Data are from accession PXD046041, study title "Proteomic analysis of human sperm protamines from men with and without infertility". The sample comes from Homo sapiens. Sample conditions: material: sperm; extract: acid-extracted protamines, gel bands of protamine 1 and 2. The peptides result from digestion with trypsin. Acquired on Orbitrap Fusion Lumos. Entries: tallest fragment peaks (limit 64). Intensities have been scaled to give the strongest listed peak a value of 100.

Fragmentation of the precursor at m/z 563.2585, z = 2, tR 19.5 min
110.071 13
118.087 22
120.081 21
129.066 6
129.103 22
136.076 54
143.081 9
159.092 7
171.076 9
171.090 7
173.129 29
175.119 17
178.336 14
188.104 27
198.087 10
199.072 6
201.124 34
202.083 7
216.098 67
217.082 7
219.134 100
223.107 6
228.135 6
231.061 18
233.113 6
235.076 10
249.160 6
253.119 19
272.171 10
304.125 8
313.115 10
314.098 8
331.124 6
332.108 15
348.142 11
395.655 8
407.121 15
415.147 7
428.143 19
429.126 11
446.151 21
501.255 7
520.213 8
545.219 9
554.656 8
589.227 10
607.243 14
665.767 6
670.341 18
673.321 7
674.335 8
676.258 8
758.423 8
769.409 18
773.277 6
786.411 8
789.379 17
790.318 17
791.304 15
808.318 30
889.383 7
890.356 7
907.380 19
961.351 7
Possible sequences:
* M[Oxidation]SGDLSSNVTV | 0.99
Mods: oxidation on M1
Elemental formula: C44H76N12O20S
Calculated mass: 1124.5020 Da
Bond coverage: 7 of 10
From protein: Keratin, type II cytoskeletal 2 epidermal (KRT2, P35908)
Position in protein: 491-501
Species: Homo sapiens
Neutral mass: 1124.502 Da
Annotation:
118.087	y(1)
171.076	b(2)-CH4SO
201.124	y(2)-H2O
219.134	y(2)
235.076	b(2)
407.121	b(4)
520.213	b(5)
589.227	b(6)-H2O
607.243	b(6)
676.258	b(7)-H2O
790.318	b(8)-H2O
808.318	b(8)
889.383	b(9)-H2O
890.356	b(9)-NH3
907.380	b(9)